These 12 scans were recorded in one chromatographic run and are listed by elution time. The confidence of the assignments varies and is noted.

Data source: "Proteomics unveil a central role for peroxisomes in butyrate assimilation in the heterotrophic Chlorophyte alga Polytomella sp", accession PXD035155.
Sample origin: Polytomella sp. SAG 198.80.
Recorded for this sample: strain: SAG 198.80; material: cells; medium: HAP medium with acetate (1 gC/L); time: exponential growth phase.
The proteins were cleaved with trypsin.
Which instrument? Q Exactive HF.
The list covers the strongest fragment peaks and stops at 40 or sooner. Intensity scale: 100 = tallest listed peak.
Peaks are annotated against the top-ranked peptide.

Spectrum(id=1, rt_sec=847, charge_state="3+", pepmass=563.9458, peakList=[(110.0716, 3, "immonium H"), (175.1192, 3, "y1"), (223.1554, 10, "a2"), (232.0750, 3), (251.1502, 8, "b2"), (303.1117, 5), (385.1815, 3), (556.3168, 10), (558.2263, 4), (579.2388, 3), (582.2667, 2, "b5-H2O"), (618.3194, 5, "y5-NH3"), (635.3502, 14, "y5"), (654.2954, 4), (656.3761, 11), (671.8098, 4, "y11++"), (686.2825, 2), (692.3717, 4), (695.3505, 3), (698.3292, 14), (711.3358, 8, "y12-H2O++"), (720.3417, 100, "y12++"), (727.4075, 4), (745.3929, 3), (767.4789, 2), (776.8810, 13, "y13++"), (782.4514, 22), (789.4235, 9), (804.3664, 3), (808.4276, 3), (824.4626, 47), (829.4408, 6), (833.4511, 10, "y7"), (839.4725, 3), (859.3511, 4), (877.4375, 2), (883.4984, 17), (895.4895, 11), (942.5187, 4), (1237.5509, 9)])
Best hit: HLPTEQEPTPTVYR, carrying a sodium ion in place of a proton (+21.982 Da) at an undetermined site
Reliability: possible, 40%
Other contenders: other, possible, 60%

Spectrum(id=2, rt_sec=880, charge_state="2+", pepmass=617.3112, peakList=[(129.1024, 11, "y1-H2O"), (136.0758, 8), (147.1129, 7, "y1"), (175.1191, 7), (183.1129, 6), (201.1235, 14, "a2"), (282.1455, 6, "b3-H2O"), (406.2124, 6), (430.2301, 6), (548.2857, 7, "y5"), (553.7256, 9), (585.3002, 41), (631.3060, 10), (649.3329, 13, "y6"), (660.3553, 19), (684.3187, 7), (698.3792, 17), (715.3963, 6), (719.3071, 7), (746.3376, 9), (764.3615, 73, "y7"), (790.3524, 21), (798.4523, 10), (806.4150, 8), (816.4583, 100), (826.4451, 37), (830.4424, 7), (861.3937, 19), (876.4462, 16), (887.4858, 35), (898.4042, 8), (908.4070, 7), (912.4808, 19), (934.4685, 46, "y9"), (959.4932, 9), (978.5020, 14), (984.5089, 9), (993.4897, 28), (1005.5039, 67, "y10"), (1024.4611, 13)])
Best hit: EVAGIDTC(pam)AGVK
Reliability: likely, 70%
Other contenders: other, unlikely, 30%

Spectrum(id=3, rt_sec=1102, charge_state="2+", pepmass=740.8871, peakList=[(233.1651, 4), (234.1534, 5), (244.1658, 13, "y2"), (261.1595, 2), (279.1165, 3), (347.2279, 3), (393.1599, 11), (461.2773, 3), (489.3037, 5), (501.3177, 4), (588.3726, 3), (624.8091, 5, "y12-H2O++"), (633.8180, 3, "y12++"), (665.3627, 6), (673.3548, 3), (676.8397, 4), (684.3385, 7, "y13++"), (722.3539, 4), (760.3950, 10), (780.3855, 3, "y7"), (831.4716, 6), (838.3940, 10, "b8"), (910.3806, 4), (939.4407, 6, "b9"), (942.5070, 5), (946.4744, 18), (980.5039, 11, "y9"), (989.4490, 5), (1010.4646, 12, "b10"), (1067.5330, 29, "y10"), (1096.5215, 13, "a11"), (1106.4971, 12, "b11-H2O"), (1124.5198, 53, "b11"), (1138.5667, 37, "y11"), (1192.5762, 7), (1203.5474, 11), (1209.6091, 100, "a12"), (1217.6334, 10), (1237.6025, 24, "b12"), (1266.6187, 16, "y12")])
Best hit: LTQASSIDTANLPK with a sodium ion in place of a proton (+21.982 Da); the site is not settled
Reliability: probable, 90%
From protein: Alpha-glucan water dikinase-like N-terminal Ig-like domain-containing protein (PPAR00522_LOCUS14156, A0A7S0V7M8)

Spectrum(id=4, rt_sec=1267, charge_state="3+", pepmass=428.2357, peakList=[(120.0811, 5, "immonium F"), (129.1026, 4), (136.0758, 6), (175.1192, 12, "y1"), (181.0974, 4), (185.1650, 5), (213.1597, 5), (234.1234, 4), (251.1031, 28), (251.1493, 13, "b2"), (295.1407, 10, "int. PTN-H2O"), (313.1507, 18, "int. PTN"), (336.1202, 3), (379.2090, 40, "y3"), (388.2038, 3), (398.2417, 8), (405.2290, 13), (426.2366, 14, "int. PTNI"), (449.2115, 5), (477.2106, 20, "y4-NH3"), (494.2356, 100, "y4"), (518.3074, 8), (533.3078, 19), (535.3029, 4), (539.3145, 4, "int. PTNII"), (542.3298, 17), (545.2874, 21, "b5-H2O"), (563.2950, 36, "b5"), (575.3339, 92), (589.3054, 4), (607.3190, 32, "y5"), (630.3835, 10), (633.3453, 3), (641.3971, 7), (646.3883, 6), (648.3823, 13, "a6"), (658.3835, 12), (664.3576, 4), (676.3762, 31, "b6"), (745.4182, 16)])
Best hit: LHPTNIIN(deam)GFR
Reliability: confident, 99%
Modifications: deamidation on N8; Formula: C58H91N17O16; Calculated monoisotopic mass: 1281.6830 Da; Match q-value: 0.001; From protein: T-complex protein 1 subunit alpha (PPAR00522_LOCUS1651, A0A7S0UNY5)

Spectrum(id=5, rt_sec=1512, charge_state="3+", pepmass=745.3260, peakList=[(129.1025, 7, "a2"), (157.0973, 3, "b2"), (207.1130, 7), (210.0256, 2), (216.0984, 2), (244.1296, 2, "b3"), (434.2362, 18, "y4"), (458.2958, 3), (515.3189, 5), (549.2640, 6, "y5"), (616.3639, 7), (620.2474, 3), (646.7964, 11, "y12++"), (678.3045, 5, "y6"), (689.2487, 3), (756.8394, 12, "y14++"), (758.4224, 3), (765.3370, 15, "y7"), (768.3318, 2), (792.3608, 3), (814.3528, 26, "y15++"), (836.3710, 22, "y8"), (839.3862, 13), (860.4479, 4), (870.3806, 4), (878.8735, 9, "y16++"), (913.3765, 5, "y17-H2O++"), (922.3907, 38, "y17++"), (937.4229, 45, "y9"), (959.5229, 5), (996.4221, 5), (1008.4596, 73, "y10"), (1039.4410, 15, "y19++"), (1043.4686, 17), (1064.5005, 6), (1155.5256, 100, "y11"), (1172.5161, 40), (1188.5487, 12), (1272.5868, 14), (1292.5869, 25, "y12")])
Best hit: GVSFSEN(deam)GYHFATASEDGTTR
Reliability: confident, 99%
Modifications: deamidation on N7; Formula: C95H136N26O37; Calculated monoisotopic mass: 2232.9560 Da; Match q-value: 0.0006

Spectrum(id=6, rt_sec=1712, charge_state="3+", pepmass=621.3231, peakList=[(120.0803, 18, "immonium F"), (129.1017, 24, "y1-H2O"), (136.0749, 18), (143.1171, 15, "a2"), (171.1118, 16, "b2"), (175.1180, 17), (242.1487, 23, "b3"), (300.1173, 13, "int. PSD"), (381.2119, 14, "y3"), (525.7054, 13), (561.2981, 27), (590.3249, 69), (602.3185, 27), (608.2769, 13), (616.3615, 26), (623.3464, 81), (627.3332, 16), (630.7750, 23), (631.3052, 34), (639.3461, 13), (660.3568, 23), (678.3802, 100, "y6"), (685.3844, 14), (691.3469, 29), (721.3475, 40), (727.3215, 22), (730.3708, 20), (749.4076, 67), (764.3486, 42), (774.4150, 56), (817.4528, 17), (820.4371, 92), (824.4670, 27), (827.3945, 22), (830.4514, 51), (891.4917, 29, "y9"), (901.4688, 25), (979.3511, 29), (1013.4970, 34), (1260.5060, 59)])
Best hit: AVAAPSDPSTAAAAPSLFSK selected as M+3
Reliability: probable, 90%
Modifications: none; Formula: C82H131N21O28; Calculated monoisotopic mass: 1857.9472 Da; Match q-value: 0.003; From protein: Uncharacterized protein (PPAR00522_LOCUS9930, A0A7S0V052)

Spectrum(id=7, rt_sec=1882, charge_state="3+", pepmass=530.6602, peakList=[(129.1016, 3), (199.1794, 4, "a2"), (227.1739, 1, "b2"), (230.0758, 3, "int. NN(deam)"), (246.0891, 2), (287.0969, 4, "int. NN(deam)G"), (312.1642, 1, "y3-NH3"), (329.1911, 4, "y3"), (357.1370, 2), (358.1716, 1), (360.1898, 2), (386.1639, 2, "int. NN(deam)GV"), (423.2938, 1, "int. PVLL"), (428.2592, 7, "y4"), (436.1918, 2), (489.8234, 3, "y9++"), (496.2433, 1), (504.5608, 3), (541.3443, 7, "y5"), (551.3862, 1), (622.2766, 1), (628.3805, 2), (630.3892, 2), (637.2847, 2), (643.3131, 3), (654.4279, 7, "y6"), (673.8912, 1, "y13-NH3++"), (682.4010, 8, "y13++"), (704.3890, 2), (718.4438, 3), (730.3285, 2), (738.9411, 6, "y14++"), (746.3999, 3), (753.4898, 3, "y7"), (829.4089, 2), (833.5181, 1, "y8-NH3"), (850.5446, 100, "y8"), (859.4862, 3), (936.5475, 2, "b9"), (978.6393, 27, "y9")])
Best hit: ILNN(deam)GVKPVLLVGPR
Reliability: likely, 75%
Other contenders: ILN(deam)NGVKPVLLVGPR, unlikely, 20%
Same sequence; the site is what is uncertain.
From protein: pyruvate decarboxylase (PPAR00522_LOCUS19080, A0A7S0VED7)

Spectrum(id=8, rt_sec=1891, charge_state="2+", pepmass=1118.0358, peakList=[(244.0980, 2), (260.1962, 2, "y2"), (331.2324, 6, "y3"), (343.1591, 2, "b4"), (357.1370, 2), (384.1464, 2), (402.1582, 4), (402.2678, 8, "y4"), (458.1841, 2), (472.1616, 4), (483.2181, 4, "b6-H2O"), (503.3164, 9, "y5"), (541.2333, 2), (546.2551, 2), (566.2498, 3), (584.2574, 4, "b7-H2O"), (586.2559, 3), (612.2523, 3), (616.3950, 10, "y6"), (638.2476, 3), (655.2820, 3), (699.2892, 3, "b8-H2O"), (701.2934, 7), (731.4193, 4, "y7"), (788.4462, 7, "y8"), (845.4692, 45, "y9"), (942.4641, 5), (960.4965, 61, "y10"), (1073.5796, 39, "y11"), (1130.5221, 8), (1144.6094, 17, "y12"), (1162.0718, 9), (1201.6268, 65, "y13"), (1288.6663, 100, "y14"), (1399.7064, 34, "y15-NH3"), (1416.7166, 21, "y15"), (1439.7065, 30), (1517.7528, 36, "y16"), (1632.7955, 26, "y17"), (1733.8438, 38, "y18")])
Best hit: GAVDGTTDTQSGAIDGGDLTAALK selected as M+1
Reliability: confident, 99%
Modifications: none; Formula: C91H152N26O39; Calculated monoisotopic mass: 2233.0710 Da; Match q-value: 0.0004; From protein: Brix domain-containing protein (PPAR00522_LOCUS14066, A0A7S0V488)

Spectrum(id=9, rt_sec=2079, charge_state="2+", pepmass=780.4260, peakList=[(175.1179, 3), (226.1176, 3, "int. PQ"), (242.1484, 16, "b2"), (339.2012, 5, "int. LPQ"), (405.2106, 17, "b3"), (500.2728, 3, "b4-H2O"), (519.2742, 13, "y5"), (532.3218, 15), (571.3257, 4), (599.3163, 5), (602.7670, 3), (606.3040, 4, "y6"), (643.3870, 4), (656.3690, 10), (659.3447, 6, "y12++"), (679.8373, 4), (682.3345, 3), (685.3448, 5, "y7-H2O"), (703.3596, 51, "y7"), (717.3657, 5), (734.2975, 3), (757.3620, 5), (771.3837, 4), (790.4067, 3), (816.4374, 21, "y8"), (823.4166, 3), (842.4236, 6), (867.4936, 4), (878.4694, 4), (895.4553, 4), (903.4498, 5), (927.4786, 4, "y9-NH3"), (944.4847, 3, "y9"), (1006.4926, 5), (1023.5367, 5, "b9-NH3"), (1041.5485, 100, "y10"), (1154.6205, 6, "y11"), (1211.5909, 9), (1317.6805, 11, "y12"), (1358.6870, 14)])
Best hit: LQYLPQLPSPTSSK selected as M+1
Reliability: confident, 99%
Modifications: none; Formula: C71H115N17O22; Calculated monoisotopic mass: 1557.8403 Da; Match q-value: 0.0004; From protein: Uncharacterized protein (PPAR00522_LOCUS19898, A0A7S0YQZ0)

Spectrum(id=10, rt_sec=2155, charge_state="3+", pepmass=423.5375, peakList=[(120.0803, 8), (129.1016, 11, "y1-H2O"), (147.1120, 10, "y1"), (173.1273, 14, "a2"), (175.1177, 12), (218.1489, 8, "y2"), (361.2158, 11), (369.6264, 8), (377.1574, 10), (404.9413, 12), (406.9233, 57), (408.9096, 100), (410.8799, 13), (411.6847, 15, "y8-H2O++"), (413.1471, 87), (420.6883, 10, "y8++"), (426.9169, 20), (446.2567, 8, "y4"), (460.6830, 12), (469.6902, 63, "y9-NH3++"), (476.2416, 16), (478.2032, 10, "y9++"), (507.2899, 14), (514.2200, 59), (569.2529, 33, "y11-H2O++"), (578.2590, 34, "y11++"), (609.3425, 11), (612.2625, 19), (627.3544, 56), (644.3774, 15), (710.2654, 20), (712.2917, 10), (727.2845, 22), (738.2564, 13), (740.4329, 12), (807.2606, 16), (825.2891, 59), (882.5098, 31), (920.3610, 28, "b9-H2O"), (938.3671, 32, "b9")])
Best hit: LSLDAAVDDIAK with a calcium ion in place of two protons (+37.947 Da) (unlocalised)
Reliability: probable, 90%
From protein: pyruvate decarboxylase (PPAR00522_LOCUS19080, A0A7S0VED7)

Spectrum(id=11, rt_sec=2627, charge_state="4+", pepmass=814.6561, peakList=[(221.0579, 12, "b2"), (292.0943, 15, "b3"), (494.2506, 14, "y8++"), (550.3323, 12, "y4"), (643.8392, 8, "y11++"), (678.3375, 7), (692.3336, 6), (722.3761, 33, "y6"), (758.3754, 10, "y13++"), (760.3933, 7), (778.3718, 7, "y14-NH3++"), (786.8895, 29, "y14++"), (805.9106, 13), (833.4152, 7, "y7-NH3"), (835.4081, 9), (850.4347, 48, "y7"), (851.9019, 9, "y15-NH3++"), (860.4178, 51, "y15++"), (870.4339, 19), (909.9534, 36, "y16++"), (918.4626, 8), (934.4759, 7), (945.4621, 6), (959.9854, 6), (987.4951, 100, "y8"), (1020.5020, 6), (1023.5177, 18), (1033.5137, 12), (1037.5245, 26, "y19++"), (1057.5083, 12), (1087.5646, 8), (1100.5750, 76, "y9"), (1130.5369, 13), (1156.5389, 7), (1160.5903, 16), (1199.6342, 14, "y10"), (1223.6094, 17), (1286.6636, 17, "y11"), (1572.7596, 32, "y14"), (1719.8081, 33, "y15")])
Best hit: GM(diox)ALNLQADHVGVVVFGNDSVIHQGDLVYR
Reliability: possible, 40%
Other contenders: other, possible, 60%

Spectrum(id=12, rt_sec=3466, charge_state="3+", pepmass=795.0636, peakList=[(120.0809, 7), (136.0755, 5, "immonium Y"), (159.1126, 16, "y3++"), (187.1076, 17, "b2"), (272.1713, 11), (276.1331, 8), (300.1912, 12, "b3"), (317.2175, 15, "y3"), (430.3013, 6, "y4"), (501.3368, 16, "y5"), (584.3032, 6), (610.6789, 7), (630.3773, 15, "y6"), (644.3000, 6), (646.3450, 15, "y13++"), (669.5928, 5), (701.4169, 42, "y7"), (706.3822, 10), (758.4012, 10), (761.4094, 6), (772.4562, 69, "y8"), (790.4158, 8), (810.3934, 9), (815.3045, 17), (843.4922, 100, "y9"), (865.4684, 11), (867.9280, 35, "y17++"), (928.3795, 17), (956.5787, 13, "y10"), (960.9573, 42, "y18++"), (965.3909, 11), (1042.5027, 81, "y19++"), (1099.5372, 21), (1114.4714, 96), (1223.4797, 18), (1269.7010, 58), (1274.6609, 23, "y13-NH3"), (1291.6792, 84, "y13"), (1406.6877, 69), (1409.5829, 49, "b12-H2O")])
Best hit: SVIYWDNVDPESIAAAEALGIK with a sodium ion in place of a proton (+21.982 Da) (unlocalised)
Reliability: probable, 90%
From protein: Long-chain-fatty-acid--CoA ligase (PPAR00522_LOCUS1212, A0A7S0UJY6)